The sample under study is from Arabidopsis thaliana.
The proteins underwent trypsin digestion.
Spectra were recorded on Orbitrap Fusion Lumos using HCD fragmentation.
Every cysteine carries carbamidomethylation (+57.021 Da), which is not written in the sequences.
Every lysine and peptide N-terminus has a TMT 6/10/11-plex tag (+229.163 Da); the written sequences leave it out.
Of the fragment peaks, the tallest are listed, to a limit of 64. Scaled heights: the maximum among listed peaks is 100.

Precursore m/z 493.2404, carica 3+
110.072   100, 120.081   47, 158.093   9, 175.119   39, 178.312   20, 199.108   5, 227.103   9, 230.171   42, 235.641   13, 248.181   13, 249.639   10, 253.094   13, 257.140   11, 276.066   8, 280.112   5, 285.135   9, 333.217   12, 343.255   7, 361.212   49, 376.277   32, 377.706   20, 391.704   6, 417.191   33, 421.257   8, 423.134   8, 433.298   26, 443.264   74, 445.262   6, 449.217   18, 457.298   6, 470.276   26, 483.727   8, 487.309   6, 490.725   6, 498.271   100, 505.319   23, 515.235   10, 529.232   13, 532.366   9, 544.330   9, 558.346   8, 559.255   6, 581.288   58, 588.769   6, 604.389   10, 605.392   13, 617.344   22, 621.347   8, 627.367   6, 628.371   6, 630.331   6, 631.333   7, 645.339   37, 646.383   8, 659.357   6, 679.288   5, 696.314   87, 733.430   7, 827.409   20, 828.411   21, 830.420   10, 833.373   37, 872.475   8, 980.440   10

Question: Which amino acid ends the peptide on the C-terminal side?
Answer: Arginine (R).

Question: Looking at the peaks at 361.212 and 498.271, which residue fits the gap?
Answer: The two peaks differ by 137.059; this matches histidine (H), residue mass 137.059.

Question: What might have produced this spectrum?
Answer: MHFHDCFVR 99%

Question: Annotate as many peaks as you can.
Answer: 110.07 (H immonium), 498.27 (b2), 696.31 (y5), 581.29 (y4), 361.21 (b1), 120.08 (F immonium), 230.17 (tag ion), 175.12 (y1), 645.34 (b3), 833.37 (y6), 417.19 (y6^2), 470.28 (a2), 617.34 (a3), 449.22 (b5^2), 529.23 (b6^2), 253.09 (int. HD), 333.22 (a1), 257.14 (int. HF-28), 980.44 (y7), 249.64 (b2^2), 285.14 (int. HF), 158.09 (y1-17), 421.26 (y3), 423.13 (int. DCF), 276.07 (int. DC), 490.73 (y7^2), 391.70 (b4^2), 559.26 (y8^2), 679.29 (y5-17)
Likely also present: GGLTSPEVEK/3 at m/z 492.29, with 376.28 (y1), 457.30 (b3), 505.32 (y2), 558.35 (b4), 604.39 (y3), 733.43 (y4)